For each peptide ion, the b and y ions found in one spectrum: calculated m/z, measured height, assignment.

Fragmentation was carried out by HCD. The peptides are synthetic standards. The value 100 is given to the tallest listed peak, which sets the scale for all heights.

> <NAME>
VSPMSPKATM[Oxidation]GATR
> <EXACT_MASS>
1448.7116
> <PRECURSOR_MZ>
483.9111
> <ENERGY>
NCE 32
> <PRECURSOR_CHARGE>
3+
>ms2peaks
175.119,6% <y1>|187.108,23% <b2>|276.134,2% <y5++>
276.167,2% <y2>|326.658,4% <y6++>|347.204,1% <y3>
362.176,1% <y7++>|404.225,15% <y4>|426.224,21% <y8++>
474.750,67% <y9++>|518.266,100% <y10++>|523.754,1% <b10++>
551.261,6% <y5>|583.786,50% <y11++>|632.313,44% <y12++>
652.308,13% <y6>|675.829,11% <y13++>|723.345,21% <y7>
851.440,6% <y8>|948.493,13% <y9>|1035.525,5% <y10>
1166.566,1% <y11>
END

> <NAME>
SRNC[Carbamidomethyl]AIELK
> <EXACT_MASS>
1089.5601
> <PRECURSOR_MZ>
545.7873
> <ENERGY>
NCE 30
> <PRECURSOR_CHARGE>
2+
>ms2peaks
147.113,36% <y1>|260.197,40% <y2>|295.129,8% <b5++>
351.671,5% <b6++>|358.183,1% <b3>|389.239,6% <y3>
416.193,2% <b7++>|589.251,14% <b5>|702.335,27% <b6>
831.378,100% <b7>|847.434,2% <y7>|944.462,23% <b8>
END

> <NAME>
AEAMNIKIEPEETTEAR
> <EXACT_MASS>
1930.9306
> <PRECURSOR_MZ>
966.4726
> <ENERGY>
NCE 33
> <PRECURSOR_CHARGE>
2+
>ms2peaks
175.119,9% <y1>|201.087,22% <b2>|246.156,21% <y2>
272.124,48% <b3>|403.165,10% <b4>|476.246,2% <y4>
517.208,26% <b5>|577.294,14% <y5>|630.292,28% <b6>
651.830,11% <y11++>|706.337,11% <y6>|708.372,3% <y12++>
758.387,4% <b7>|765.394,5% <y13++>|830.914,3% <y14++>
835.379,3% <y7>|866.433,7% <y15++>|871.471,18% <b8>
932.432,100% <y8>|1000.513,16% <b9>|1061.475,70% <y9>
1174.559,71% <y10>|1302.654,53% <y11>|1415.738,8% <y12>
1529.781,5% <y13>
END

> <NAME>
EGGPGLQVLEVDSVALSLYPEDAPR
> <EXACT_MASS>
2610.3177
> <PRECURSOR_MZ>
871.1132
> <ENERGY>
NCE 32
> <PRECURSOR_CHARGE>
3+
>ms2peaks
175.119,9% <y1>|272.172,13% <y2>|342.669,18% <y6++>
343.209,34% <y3>|458.236,7% <y4>|511.251,20% <b6>
587.278,8% <y5>|639.310,14% <b7>|684.331,100% <y6>
738.378,16% <b8>|847.394,98% <y7>|851.462,20% <b9>
960.479,28% <y8>|980.505,32% <b10>|1047.510,64% <y9>
1079.573,11% <b11>|1160.595,26% <y10>|1231.632,14% <y11>
1281.632,13% <b13>
END

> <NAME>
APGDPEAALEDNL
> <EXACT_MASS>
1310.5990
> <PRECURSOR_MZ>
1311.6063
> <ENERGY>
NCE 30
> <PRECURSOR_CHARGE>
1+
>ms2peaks
341.146,53% <b4>|438.198,5% <b5>|567.241,75% <b6>
638.278,100% <b7>|709.315,74% <b8>|822.399,37% <b9>
951.442,26% <b10>|971.468,57% <y9>|1066.469,19% <b11>
1180.512,13% <b12>|1240.569,17% <y12>
END

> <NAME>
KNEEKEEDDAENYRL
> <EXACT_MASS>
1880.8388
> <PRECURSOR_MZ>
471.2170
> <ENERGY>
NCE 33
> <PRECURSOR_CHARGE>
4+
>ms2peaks
132.102,43% <y1>|243.145,7% <b2>|251.119,1% <b4++>
283.158,3% <y4++>|288.203,27% <y2>|315.166,1% <b5++>
372.188,11% <b3>|379.688,5% <b6++>|383.198,1% <y6++>
444.209,21% <b7++>|451.266,60% <y3>|498.225,2% <y8++>
501.230,17% <b4>|501.722,57% <b8++>|559.236,73% <b9++>
565.309,100% <y4>|594.754,18% <b10++>|629.325,5% <b5>
694.352,15% <y5>|758.368,4% <b6>|887.411,4% <b7>
1002.437,5% <b8>
END

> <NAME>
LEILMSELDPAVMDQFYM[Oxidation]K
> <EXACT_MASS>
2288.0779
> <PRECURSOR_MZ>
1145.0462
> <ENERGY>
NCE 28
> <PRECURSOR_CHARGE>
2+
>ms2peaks
147.113,6% <y1>|243.134,44% <b2>|294.148,10% <y2>
356.218,71% <b3>|457.212,16% <y3>|469.302,36% <b4>
600.343,28% <b5>|604.280,9% <y4>|687.375,8% <b6>
732.339,17% <y5>|816.417,18% <b7>|847.365,13% <y6>
929.501,10% <b8>|978.406,39% <y7>|1044.528,22% <b9>
1077.474,12% <y8>|1245.564,100% <y10>|1360.591,59% <y11>
1473.675,20% <y12>|1602.718,11% <y13>
END

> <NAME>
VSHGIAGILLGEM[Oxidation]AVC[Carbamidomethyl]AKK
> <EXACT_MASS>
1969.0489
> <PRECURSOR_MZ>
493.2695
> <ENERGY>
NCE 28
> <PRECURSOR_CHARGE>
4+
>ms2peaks
147.113,8% <y1>|187.108,1% <b2>|275.208,4% <y2>
303.176,1% <y5++>|311.669,1% <b7++>|324.167,1% <b3>
346.245,4% <y3>|368.211,4% <b8++>|374.860,9% <y10+++>
381.188,7% <b4>|412.212,11% <y7++>|412.554,4% <y11+++>
424.753,2% <b9++>|450.249,1% <y12+++>|469.256,1% <y13+++>
476.733,9% <y8++>|492.935,2% <y14+++>|494.272,18% <b5>
505.244,94% <y9++>|561.786,100% <y10++>|565.309,8% <b6>
595.323,2% <y17+++>|605.344,10% <y5>|618.328,55% <y11++>
622.331,56% <b7>|624.334,5% <y18+++>|674.870,2% <y12++>
676.381,14% <y6>|703.381,4% <y13++>|735.415,63% <b8>
823.416,8% <y7>|823.952,1% <y16++>|848.499,23% <b9>
952.459,1% <y8>|1009.481,12% <y9>
END

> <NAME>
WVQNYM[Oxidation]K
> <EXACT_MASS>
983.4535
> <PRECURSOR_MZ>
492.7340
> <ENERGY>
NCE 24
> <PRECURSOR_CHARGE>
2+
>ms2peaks
147.113,8% <y1>|286.155,37% <b2>|294.148,5% <y2>
350.160,3% <y5++>|399.694,1% <y6++>|414.214,5% <b3>
457.212,6% <y3>|528.257,1% <b4>|571.254,21% <y4>
691.320,2% <b5>|699.313,100% <y5>|798.381,39% <y6>
838.355,2% <b6>
END

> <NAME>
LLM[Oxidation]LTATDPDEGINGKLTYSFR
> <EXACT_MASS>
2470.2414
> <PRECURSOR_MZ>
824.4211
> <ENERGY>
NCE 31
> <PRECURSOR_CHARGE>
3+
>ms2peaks
175.119,9% <y1>|227.175,19% <b2>|374.211,32% <b3>
409.219,11% <y3>|572.283,15% <y4>|673.330,16% <y5>
692.865,19% <y12++>|750.378,11% <y13++>|786.414,20% <y6>
798.904,100% <y14++>|856.418,26% <y15++>|906.942,27% <y16++>
942.460,42% <y17++>|971.531,10% <y8>|972.507,12% <b9>
992.984,36% <y18++>|1049.526,22% <y19++>|1085.574,18% <y9>
1123.044,8% <y20++>|1255.679,18% <y11>|1384.722,15% <y12>
1596.802,19% <y14>
END

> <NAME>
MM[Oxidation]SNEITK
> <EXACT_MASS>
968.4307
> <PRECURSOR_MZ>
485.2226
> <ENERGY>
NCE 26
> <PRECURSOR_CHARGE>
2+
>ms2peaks
147.113,35% <y1>|248.160,31% <y2>|279.083,24% <b2>
361.245,11% <y3>|366.115,5% <b3>|419.702,4% <y7++>
480.158,1% <b4>|490.287,6% <y4>|604.330,17% <y5>
609.201,7% <b5>|691.362,100% <y6>|722.285,2% <b6>
838.398,10% <y7>
END